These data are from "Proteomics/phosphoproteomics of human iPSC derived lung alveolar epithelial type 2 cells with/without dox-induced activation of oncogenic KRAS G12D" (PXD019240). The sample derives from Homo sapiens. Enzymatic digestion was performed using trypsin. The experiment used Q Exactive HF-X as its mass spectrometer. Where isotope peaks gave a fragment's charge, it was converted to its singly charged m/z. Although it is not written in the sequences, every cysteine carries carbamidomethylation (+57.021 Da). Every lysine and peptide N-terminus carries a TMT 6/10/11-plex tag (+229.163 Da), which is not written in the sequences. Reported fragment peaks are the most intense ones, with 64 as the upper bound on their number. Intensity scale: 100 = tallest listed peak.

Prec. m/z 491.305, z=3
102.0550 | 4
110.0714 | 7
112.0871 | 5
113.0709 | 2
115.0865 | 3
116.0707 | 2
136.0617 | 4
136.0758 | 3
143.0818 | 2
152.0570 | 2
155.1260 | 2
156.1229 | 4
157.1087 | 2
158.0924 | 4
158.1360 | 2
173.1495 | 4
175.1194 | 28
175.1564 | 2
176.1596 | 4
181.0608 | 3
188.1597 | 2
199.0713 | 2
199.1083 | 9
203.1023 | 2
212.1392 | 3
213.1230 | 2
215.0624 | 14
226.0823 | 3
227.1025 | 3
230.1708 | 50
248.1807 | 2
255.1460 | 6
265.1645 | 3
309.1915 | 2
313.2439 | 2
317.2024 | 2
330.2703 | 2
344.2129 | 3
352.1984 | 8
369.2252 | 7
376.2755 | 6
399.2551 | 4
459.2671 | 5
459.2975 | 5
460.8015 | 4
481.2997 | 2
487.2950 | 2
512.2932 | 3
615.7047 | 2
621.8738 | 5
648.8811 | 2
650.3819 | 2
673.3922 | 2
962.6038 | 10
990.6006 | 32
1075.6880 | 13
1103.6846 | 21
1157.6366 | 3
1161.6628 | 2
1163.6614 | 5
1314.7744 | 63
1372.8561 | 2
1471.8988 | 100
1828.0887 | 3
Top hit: SQTSKLPPR 95%
Elemental formula: C59[13C]8H116N16[15N]2O18; Theoretical neutral mass: 1470.8924 Da; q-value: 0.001; Protein match: Protein PRRC2C (PRRC2C, Q9Y520); Protein positions: 1720-1728; Species: Homo sapiens; Measured neutral mass: 1470.893 Da; Residues whose order the peaks leave open: Q2-K5
Peaks accounted for: 112.0871 is imm(R-NH3) | 157.1087 is y1-H2O | 158.0924 is y1-NH3 | 175.1194 is y1 | 230.1708 is cleaved tag | 255.1460 is y2-NH3 | 317.2024 is b1 | 352.1984 is y3-NH3 | 369.2252 is y3 | 487.2950 is b5-NH3++ | 962.6038 is a5 | 990.6006 is b5 | 1075.6880 is a6 | 1103.6846 is b6 | 1471.8988 is p